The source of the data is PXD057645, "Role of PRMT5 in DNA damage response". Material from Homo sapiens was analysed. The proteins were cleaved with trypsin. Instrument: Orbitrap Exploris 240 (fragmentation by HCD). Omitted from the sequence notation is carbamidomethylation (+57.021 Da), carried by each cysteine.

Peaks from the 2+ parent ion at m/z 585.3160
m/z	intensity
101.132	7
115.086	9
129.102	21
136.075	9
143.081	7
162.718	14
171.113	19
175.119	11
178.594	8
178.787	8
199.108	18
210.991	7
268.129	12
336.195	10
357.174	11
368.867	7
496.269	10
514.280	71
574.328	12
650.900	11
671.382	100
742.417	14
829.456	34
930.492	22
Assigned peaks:
a2	115.086
b2	143.081
internal-PT-28	171.113
y1	175.119
internal-PT	199.108
y6^2	336.195
internal-APTS	357.174
y10^2	514.280
y5	574.328
y6	671.382
y7	742.417
y8	829.456
y9	930.492
Interpretation: AAPTSAPPSKSR
Estimated probability: 99%
Precursor mass error: -2.2 ppm
Explained intensity: 75%
Protein's organism: Homo sapiens
Precursor neutral mass: 1168.617 Da